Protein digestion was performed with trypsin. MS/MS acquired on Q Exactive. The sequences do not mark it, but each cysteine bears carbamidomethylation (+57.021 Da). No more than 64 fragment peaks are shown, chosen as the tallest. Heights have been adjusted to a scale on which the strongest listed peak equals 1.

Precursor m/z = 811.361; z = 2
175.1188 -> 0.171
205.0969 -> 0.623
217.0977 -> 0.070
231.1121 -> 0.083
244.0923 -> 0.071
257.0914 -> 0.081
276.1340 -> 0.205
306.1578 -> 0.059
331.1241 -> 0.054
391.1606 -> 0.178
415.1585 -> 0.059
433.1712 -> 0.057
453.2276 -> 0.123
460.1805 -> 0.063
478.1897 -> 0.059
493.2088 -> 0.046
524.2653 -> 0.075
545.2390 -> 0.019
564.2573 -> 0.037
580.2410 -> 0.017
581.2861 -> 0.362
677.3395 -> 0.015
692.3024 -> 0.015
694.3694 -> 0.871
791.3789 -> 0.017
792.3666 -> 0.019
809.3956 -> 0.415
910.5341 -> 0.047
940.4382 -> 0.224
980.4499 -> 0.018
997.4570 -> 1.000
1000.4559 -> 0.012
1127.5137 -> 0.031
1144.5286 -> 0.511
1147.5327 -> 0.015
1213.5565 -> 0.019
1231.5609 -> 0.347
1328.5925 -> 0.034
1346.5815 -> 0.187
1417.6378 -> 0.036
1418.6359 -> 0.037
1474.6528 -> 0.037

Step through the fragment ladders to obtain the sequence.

Neutral mass 1620.707 Da (precursor m/z 811.361, 2+).

y ladder from the C-terminus, baseline water + proton = 19.018:
y1 175.1188: +156.1010 = R
y2 306.1578: +131.0390 = M
y3 453.2276: +147.0698 = F
y4 524.2653: +71.0377 = A
y5 581.2861: +57.0208 = G
y6 694.3694: +113.0833 = L/I
y7 809.3956: +115.0262 = D
y8 940.4382: +131.0426 = M
y9 997.4570: +57.0188 = G
y10 1144.5286: +147.0716 = F
y11 1231.5609: +87.0323 = S
y12 1346.5815: +115.0206 = D
y(n) 1474.6528: +128.0713 = a gap that could be Q, or A + G
Gap from the last y ion to MH+: 147.06 = F

From the N-terminus, the b series, with one proton (1.007) as its origin:
b2 205.0969: +204.0896 = a gap that could be F + G
b3 276.1340: +71.0371 = A
b4 391.1606: +115.0266 = D
b5 478.1897: +87.0291 = S

Across the two ladders, b 205.0969 to the complement of y 1474.6528: 57.03 = G

Matched peptide: FGADSFGMDLGAFMR. Calculated mass: 1620.706 Da. The mass differences alone cannot distinguish L from I.

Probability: 99%
Matched peaks: y1 (175.1188), b2 (205.0969), internal-GAD (244.0923), b3 (276.1340), y2 (306.1578), internal-GADS (331.1241), b4 (391.1606), y3 (453.2276), b5-H2O (460.1805), b5 (478.1897), y4 (524.2653), y5-NH3 (564.2573), y5 (581.2861), y6-NH3 (677.3395), y6 (694.3694), y7-H2O (791.3789), y7-NH3 (792.3666), y7 (809.3956), y8 (940.4382), y9 (997.4570), y10 (1144.5286), y11-H2O (1213.5565), y11 (1231.5609), y12 (1346.5815), y14 (1474.6528)